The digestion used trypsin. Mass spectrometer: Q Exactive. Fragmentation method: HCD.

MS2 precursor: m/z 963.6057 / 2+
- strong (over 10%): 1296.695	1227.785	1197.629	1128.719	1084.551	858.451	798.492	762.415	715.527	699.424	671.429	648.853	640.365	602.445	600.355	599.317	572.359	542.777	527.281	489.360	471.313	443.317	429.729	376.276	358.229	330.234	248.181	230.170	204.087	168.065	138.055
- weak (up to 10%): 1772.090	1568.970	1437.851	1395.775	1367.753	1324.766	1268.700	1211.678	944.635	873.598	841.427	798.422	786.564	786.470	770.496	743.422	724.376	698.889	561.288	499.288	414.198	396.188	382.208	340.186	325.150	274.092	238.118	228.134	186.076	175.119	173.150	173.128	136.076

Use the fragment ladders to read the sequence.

Precursor neutral mass is 1925.197 Da (m/z 963.6057, charge state 2+).

y series, C-terminal end first, starting from the mass of water plus a proton (19.018):
y1 376.276: +357.258 = K(+229.16)
y2 489.360: +113.084 = L/I
y3 602.445: +113.085 = L/I
y4 715.527: +113.082 = L/I
y5 786.564: +71.037 = A
y6 873.598: +87.034 = S
y7 944.635: +71.037 = A
y9 1128.719: +184.084 = a gap that fits P + S (order open)
y10 1227.785: +99.066 = V
y? 1568.970: +341.185 = unidentified residues
Step from the last y ion to MH+: 357.23 = Q with the terminal +229.16

b ions in order from the N-terminus, measured from a proton (1.007):
b1 358.229: +357.222 = Q with the terminal +229.16
b2 471.313: +113.084 = L/I
b3 600.355: +129.042 = E
b4 699.424: +99.069 = V
b5 798.492: +99.068 = V
b? 1211.678: +413.186 = unidentified residues
b? 1324.766: +113.088 = L/I
b? 1437.851: +113.085 = L/I
MH+ less water exceeds the last b ion by 470.34, corresponding to a gap that fits K(+229.16) + L/I (order open)

These singly charged ions give only part of the sequence: (tmt)-QLEVV(184.084 Da)ASALLLK(tmt). Leu and Ile weigh the same, so both are written L.

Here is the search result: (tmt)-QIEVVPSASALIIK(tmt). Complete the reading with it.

- PS: calculated 184.085, observed 184.084
The peptide's calculated mass is 1925.197 Da.

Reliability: 0.99
Peak assignments: 600.36 is b3 | 699.42 is b4 | 1128.72 is y9 | 798.49 is b5 | 358.23 is b1 | 230.17 is cleaved tag | 376.28 is y1 | 489.36 is y2 | 471.31 is b2 | 602.45 is y3 | 330.23 is a1 | 527.28 is int. PSASAL | 671.43 is a4 | 1227.79 is y10 | 572.36 is a3 | 443.32 is a2 | 715.53 is y4 | 1324.77 is b11 | 414.20 is int. PSASA | 770.50 is a5 | 873.60 is y6 | 786.56 is y5 | 1437.85 is b12 | 944.64 is y7 | 1211.68 is b10 | 1568.97 is y13